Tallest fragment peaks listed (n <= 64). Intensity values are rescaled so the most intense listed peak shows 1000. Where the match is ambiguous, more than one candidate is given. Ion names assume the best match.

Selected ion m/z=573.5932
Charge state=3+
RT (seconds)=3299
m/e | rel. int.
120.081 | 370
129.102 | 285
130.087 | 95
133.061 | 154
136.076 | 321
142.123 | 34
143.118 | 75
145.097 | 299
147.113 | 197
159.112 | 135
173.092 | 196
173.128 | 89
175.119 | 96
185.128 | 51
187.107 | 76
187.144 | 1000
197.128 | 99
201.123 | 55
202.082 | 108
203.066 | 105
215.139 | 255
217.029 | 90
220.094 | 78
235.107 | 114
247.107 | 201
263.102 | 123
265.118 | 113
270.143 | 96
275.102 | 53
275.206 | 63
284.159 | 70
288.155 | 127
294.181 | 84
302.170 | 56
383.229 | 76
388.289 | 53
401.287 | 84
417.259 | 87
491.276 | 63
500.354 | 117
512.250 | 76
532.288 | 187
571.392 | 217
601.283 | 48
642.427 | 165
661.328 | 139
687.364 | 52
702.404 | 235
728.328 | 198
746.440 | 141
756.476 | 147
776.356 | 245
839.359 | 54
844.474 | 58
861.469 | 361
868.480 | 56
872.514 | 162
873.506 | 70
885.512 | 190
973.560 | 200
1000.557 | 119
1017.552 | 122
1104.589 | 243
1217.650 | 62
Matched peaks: {"147.113": "y1", "294.181": "y2", "512.250": "y4", "728.328": "y6", "417.259": "b3", "532.288": "b4", "661.328": "b5", "776.356": "b6", "129.102": "y1-H2O", "130.087": "y1-NH3", "839.359": "y7-NH3", "120.081": "immonium F"}
Likeliest peptide: RFLDEDSQSESMFK
Posterior probability: 0.99
Elemental formula: C73H111N19O27S; Error: -2.3 ppm; Matched intensity: 21%; Bond coverage: 8 of 13; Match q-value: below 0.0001; Source protein: Aminopeptidase (IGS65_002615, A0AAX1K4D9); Location: 596-609; Taxon: Streptococcus mutans; Measured neutral mass: 1717.758 Da; Residues the ladder does not order: R1-L3, S7-Q8, S9-E10, S11-M12
Probable second peptide in the scan: TISVTLSGVDGATEIKK (3+), giving b2 215.139, y2 275.206, b3 302.170, y3 388.289, b7 702.404, y7 746.440, y8 861.469, y10 1017.552, y11 1104.589

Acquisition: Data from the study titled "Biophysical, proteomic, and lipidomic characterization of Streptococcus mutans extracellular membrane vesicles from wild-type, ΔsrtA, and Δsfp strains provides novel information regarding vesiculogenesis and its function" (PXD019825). The origin of the sample is Streptococcus mutans serotype C. Conditions of this sample: material: cytoplasmic membrane; medium: Terleckyj defined medium; genotype: srtA deletion. Peptides were produced with trypsin as the protease. These spectra were measured on Q Exactive HF.